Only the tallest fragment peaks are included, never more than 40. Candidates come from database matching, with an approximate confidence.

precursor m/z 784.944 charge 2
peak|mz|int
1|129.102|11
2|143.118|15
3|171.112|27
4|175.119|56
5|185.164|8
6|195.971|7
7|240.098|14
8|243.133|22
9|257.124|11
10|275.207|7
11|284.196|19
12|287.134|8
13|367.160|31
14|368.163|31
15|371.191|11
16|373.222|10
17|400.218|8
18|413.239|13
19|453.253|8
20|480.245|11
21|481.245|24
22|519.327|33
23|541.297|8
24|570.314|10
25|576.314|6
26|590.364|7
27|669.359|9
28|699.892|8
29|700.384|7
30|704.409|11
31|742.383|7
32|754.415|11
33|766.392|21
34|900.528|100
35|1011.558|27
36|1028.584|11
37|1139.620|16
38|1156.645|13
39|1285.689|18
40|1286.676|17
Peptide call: AVIEQQPVNAPFKK 99%
PTMs: none; Chemical formula: C72H117N19O20; Bonds covered: 9 of 13; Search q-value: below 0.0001; Source protein: DNA-directed RNA polymerase subunit beta' (rpoC, A0ABM5M3F4); Protein positions: 604-617; Observed mass: 1567.873 Da
Marked peaks:
129.102	y1-18
143.118	a2
171.112	b2
243.133	internal IE
257.124	internal QQ
275.207	y2
284.196	b3
371.191	internal IEQ
373.222	internal PFK
413.239	b4
519.327	y4
541.297	b5
570.314	y10-17^2
590.364	y5
669.359	b6
699.892	y12^2
704.409	y6
900.528	y8
1011.558	y9-17
1028.584	y9
1139.620	y10-17
1156.645	y10
1285.689	y11

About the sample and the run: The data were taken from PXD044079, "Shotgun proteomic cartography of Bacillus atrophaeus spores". The sample was sourced from Bacillus atrophaeus ATCC 9372. The sample: strain: ATCC 9372; material: spores; extract: SDS-PAGE single band, trypsin digest. The peptides come from proteins digested with trypsin. These spectra were measured on Q Exactive HF.